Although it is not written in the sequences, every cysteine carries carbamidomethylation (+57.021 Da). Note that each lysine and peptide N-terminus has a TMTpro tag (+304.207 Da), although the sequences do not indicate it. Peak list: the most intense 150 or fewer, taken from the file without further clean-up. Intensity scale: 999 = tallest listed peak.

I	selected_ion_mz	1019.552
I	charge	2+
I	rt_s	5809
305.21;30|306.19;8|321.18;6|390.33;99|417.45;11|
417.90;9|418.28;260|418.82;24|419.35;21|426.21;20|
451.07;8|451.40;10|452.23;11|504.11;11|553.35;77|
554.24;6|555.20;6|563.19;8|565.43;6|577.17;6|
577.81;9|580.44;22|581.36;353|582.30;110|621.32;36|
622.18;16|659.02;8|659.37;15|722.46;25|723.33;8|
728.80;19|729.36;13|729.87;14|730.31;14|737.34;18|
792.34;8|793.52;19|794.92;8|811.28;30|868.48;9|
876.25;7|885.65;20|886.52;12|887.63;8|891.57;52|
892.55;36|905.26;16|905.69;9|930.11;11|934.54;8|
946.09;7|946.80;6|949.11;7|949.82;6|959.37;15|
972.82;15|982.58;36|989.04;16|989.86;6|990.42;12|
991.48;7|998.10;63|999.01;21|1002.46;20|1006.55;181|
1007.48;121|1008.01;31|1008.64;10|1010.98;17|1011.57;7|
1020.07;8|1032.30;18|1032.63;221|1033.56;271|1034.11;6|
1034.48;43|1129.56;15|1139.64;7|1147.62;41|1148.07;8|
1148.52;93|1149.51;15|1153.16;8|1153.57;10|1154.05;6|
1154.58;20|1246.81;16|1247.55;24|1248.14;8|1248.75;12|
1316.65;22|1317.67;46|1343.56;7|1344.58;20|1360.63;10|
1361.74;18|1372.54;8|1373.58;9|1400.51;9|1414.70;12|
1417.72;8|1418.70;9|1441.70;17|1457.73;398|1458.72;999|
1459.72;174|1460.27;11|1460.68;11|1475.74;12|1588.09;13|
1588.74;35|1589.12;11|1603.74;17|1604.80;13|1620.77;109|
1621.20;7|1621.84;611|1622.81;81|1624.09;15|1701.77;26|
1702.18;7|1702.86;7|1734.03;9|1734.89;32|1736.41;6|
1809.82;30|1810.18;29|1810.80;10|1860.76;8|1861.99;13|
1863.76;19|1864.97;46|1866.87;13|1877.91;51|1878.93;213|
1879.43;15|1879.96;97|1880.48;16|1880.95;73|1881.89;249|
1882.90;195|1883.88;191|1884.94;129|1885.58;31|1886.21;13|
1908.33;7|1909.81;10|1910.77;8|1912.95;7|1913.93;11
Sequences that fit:
#1 LYPNVDFYTGLIYR	99%
PTMs: only the fixed ones; Elemental formula: C92[13C]7H145N19[15N]2O25; Intensity explained: 30%; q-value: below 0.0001; Observed mass: 2037.089 Da
Interpreted peaks:
mz,ion
621.32,y_5
722.46,y_6
1032.63,y_8
1147.62,y_9
1457.73,y_12
1620.77,y_13
418.28,b_1
581.36,b_2
891.57,b_5
1006.55,b_6
1316.65,b_8
390.33,a_1
553.35,a_2
582.30,b_2 13C
622.18,y_5 13C
723.33,y_6 13C
892.55,b_5 13C
1007.48,b_6 13C

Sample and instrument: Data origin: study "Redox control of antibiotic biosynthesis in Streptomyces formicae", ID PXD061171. Species of origin: Streptomyces formicae. Sample details: material: whole-cell biomass; medium: SFM agar; time: 5 days growth. The digest was prepared with trypsin. Instrument used: Orbitrap Eclipse. Fragmentation used: CID. MS2 resolution: low (0.5 m/z tolerance).